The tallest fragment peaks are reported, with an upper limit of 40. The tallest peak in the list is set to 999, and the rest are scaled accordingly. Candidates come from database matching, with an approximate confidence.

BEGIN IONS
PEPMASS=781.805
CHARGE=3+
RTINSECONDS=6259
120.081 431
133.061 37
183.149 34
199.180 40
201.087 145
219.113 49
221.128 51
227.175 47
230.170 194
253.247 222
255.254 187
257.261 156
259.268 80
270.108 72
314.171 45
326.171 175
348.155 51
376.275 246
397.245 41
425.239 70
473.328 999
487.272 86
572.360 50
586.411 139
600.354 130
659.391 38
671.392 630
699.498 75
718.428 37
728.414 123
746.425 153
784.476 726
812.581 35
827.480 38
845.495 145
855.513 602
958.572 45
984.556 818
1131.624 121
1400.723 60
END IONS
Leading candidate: [TMT6plex]-EQLAIAEFAESLLIIPK[TMT6plex]
Match probability: 0.99
Not ruled out: n/a
Theoretical neutral mass: 2342.3867 Da; Intensity explained: 77%; Bonds covered: 12 of 16; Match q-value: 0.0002; Order not fixed by the main ion series: E1-Q2, A9-L12
What each peak is:
120.081  Imm-F
199.180  internal-LL-CO
201.087  internal-AE
219.113  internal-FA
227.175  internal-LL
230.170  cleaved tag
314.171  internal-IAE
348.155  internal-AEF
376.275  y1
473.328  y2
487.272  b2
572.360  a3
586.411  y3
600.354  b3
671.392  b4
699.498  y4
784.476  b5
812.581  y5
855.513  b6
984.556  b7
1131.624  b8
1400.723  b11-H2O

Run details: This sample is of Lathyrus oleraceus subsp. oleraceus origin. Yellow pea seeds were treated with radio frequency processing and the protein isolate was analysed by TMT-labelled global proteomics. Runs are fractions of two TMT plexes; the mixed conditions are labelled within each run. Experimental condition: material: seed protein isolate. The protein sample was treated with trypsin for digestion. Spectra were acquired on Q Exactive.